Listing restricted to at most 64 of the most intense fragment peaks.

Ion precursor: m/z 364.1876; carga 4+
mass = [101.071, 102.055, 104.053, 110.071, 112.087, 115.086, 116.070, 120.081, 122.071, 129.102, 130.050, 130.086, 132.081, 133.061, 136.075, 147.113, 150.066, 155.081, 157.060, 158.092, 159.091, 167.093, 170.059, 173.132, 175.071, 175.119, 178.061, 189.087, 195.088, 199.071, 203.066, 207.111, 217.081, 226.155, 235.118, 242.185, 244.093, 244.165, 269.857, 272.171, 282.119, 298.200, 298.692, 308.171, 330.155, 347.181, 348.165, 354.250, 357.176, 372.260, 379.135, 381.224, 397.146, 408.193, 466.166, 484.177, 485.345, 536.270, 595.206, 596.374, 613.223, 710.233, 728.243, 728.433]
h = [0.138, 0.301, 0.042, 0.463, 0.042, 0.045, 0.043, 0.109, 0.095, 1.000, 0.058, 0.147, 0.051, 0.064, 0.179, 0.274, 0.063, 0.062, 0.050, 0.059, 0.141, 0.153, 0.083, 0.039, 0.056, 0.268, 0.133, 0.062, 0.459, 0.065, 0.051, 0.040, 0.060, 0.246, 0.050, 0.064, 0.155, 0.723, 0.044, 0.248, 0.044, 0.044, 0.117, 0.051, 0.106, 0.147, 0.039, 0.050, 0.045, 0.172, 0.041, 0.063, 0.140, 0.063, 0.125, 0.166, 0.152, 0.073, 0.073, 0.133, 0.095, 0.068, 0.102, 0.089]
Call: LGHSDSEDQLKPK
Est. probability: 0.99
Other possibilities: n/a
Modifications: none; Elemental formula: C61H100N18O23; Matched intensity: 50%; Backbone bonds with an ion: 6 of 12
Fragment matches: [(101.07, "immonium Q"), (102.06, "immonium E"), (110.07, "immonium H"), (129.10, "y1-18"), (130.09, "y1-17"), (147.11, "y1"), (226.16, "y2-18"), (244.17, "y2"), (282.12, "int(GHS)"), (298.69, "y5-17(2+)"), (308.17, "b3"), (354.25, "y3-18"), (357.18, "int(DQL)"), (372.26, "y3"), (397.15, "int(GHSD)"), (485.35, "y4"), (596.37, "y5-17"), (728.43, "y6")]

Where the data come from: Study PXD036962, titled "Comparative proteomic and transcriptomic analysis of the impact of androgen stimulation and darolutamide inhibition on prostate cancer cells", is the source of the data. Sample species: Homo sapiens. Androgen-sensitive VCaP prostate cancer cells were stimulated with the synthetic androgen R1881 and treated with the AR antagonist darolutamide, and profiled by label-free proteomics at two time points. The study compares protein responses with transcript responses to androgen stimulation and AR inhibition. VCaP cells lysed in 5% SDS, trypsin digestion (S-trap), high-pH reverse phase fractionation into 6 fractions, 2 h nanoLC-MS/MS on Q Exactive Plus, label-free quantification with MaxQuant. Sample conditions: strain: VCaP; material: prostate cancer cell line. Proteins were proteolysed with trypsin. The instrument was Q Exactive Plus, and the fragmentation method was HCD.